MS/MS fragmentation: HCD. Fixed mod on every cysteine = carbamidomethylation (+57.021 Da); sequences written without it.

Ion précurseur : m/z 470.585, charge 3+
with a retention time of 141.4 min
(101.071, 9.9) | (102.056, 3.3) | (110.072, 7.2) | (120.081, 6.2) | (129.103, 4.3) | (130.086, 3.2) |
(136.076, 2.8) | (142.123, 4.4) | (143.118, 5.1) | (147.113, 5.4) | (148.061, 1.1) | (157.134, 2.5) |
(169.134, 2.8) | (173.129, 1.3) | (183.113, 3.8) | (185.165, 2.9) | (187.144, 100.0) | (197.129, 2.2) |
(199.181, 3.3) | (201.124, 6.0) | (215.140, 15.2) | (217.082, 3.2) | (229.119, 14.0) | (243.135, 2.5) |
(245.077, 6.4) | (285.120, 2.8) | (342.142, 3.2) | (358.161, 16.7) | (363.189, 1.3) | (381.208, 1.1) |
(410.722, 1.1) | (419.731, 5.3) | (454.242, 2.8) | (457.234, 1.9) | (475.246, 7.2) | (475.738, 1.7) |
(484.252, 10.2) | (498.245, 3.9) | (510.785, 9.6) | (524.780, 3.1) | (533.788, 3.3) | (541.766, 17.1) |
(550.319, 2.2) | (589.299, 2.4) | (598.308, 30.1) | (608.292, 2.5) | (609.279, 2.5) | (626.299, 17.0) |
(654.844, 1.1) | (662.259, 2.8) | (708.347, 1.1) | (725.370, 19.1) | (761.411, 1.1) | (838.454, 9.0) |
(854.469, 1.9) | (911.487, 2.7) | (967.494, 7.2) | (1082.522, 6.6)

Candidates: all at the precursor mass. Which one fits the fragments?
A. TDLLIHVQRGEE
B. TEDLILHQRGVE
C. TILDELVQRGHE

Choose C, TILDELVQRGHE. Counting the matched b and y ions gives 5 for A, 6 for B and 16 for C.

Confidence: very strong
Assigned peaks: 148.06: y_1 | 285.12: y_2 | 342.14: y_3 | 498.25: y_4 | 626.30: y_5 | 725.37: y_6 | 363.19: y_6^2+ | 838.45: y_7 | 419.73: y_7^2+ | 967.49: y_8 | 484.25: y_8^2+ | 1082.52: y_9 | 541.77: y_9^2+ | 598.31: y_10^2+ | 654.84: y_11^2+ | 215.14: b_2 | 608.29: y_5-H2O | 609.28: y_5-NH3 | 708.35: y_6-NH3 | 410.72: y_7-H2O^2+ | 475.25: y_8-H2O^2+ | 475.74: y_8-NH3^2+ | 589.30: y_10-H2O^2+ | 197.13: b_2-H2O | 187.14: a_2 | 201.12: internal-LD-CO | 217.08: internal-DE-CO | 229.12: internal-LD | 243.14: internal-EL | 245.08: internal-DE | 358.16: internal-LDE | 101.07: imm. Q | 102.06: imm. E | 110.07: imm. H